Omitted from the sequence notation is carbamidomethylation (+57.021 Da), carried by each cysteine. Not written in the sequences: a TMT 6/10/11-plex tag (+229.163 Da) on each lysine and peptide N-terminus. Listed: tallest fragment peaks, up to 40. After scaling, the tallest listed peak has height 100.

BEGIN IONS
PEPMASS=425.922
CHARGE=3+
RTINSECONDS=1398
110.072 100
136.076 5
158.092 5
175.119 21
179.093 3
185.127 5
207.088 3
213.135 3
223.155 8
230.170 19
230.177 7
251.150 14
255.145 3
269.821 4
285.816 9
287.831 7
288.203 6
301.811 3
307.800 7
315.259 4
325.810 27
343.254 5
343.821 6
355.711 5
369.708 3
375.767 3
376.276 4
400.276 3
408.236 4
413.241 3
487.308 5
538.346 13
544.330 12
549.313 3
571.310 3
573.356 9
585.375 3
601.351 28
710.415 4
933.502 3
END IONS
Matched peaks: y1 +R at 175.119; y2 +L at 288.203; y3^2 +H at 213.135; y4 +L at 538.346; y9 at 933.502; b1 +L at 343.254; b2 +G at 400.276; b3 +S at 487.308; b4 +G at 544.330; b5 +G at 601.351; b6^2 +H at 369.708; y1-17 at 158.092; y3-17 at 408.236; a1 at 315.259; a5 at 573.356; internal HL-28 at 223.155; internal HL at 251.150; immonium H at 110.072; intact tag at 230.170
Best match: LGSGGHLHLR
Estimated confidence: 0.99
Could also be: nothing close
Molecular formula: C53[13C]4H95N18[15N]O14; Explained intensity: 69%; Protein: Growth/differentiation factor 15 (GDF15, Q99988); Order not shown by the fragments: none

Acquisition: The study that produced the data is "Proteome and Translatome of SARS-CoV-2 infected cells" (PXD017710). Taxon: Homo sapiens. Sample conditions: run type: fraction series; material: cells; fraction: 8. The digest was prepared with trypsin. Note that the data were acquired on Q Exactive HF with HCD fragmentation.